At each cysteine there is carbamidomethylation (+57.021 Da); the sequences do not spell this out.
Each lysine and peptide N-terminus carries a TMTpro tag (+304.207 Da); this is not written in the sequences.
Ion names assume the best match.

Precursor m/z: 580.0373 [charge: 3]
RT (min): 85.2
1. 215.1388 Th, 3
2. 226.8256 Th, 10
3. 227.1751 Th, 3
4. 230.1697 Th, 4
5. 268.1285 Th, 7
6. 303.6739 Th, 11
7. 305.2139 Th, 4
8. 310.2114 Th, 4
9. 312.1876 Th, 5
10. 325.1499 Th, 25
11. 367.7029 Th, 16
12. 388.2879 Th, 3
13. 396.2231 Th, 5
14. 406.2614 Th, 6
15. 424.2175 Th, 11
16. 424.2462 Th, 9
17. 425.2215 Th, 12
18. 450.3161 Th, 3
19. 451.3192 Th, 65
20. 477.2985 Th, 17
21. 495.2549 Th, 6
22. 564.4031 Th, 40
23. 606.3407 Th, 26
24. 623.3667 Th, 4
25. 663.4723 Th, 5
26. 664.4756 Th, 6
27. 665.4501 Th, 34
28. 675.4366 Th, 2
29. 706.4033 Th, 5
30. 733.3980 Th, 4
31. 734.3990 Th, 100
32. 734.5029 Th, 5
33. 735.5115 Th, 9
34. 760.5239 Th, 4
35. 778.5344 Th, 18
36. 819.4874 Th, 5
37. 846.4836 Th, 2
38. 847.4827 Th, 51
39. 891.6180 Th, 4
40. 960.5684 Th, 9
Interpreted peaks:
451.32  y1
564.40  y2
665.45  y3
778.53  y4
891.62  y5
406.26  b1
477.30  b2
606.34  b3
734.40  b4
847.48  b5
960.57  b6
760.52  y4-H2O
706.40  a4
819.49  a5
215.14  internal LT
227.18  internal II
305.21  whole tag
ID: TAEQIILTLK, probability 0.99
PTMs: only the fixed ones | Molecular formula: C67[13C]14H142N14[15N]4O22 | Calculated monoisotopic mass: 1737.0897 Da | Precursor error: +0.2 ppm | Share of listed intensity explained: 70% | Bond coverage: 9 of 9 | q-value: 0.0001 | Protein's organism: Bdellovibrio bacteriovorus | Neutral mass: 1737.090 Da | Residues whose order the peaks leave open: none

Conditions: Taxonomy: Bdellovibrio bacteriovorus HD100. Recorded for this sample: strain: HD100 and K-12 MG1655; material: cell pellet; genotype: wild type; medium: Ca/HEPES buffer. The protease used was trypsin. The instrument was Orbitrap Fusion Lumos.